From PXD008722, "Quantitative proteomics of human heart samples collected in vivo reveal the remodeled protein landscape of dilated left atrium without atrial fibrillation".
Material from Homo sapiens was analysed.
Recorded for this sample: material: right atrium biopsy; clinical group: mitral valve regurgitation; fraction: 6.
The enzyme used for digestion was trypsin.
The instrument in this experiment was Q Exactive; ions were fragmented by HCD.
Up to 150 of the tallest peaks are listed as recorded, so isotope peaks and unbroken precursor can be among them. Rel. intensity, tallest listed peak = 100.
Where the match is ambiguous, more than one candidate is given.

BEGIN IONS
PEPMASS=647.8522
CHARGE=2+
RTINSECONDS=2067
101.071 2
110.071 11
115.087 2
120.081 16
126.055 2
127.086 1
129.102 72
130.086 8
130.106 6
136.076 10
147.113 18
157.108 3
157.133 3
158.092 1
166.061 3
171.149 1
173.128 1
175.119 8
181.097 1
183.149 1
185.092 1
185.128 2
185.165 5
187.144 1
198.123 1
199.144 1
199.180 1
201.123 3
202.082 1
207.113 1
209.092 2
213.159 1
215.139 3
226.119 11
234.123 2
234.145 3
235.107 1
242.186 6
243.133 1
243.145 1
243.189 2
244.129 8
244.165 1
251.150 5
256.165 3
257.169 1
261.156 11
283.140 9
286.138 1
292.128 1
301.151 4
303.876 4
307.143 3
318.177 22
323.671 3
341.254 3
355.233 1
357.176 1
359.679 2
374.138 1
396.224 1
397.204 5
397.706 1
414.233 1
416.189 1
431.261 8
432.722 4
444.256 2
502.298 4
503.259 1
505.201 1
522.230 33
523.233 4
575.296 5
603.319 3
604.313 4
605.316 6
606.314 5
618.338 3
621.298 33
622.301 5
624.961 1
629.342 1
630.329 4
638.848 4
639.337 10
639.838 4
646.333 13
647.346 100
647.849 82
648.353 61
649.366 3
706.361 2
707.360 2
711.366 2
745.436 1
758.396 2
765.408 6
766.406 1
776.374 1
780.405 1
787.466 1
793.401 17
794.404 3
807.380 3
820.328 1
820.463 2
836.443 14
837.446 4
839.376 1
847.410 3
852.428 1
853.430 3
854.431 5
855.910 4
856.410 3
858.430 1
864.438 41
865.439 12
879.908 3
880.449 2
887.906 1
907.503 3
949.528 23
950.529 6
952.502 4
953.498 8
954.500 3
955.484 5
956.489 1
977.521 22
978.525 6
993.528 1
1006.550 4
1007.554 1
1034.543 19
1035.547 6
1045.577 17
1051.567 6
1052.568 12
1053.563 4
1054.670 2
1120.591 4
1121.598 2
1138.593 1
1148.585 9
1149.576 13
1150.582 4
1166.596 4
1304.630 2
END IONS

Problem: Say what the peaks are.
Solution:
| m/z | ion |
|---|---|
| 147.113 | y1 +K |
| 261.156 | y2 +N |
| 318.177 | y3 +G |
| 431.261 | y4 +I |
| 502.298 | y5 +A |
| 1051.567 | y10 |
| 1138.593 | y11 +S |
| 444.256 | b4 |
| 575.296 | b5 +M |
| 323.671 | b6(2+) +A |
| 793.401 | b7 +F |
| 397.204 | b7(2+) |
| 864.438 | b8 +A |
| 432.722 | b8(2+) |
| 977.521 | b9 +I |
| 1034.543 | b10 +G |
| 1148.585 | b11 +N |
| 129.102 | y1-H2O |
| 130.086 | y1-NH3 |
| 243.145 | y2-H2O |
| 244.129 | y2-NH3 |
| 301.151 | y3-NH3 |
| 414.233 | y4-NH3 |
| 1120.591 | y11-H2O |
| 776.374 | b7-NH3 |
| 847.410 | b8-NH3 |
| 765.408 | a7 |
| 836.443 | a8 |
| 949.528 | a9 |
| 1006.550 | a10 |
| 638.848 | precursor-H2O(2+) |
| 639.337 | precursor-NH3(2+) |
| 647.849 | precursor(2+) |
| 120.081 | imm F |
| 130.106 | y1-H2O isotope |
| 397.706 | b7(2+) isotope |
| 639.838 | precursor-NH3(2+) isotope |
| 648.353 | precursor(2+) isotope |
| 766.406 | a7 isotope |
| 794.404 | b7 isotope |
| 837.446 | a8 isotope |
| 865.439 | b8 isotope |
| 950.529 | a9 isotope |
| 978.525 | b9 isotope |
| 1007.554 | a10 isotope |
| 1035.547 | b10 isotope |
| 1121.598 | y11-H2O isotope |

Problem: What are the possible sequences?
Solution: RSSIMAFAIGNK 0.99

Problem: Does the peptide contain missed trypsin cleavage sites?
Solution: Missed cleavage count: 1; located after R1.

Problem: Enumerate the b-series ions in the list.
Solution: b4, b5, b6, b7, b8, b9, b10 and b11.

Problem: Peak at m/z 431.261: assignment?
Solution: m/z 431.261 = y4; the last 4 residues (IGNK), charge 1+.

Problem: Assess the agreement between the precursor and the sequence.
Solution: m/z (calc) = 647.8504; error = +2.7 ppm.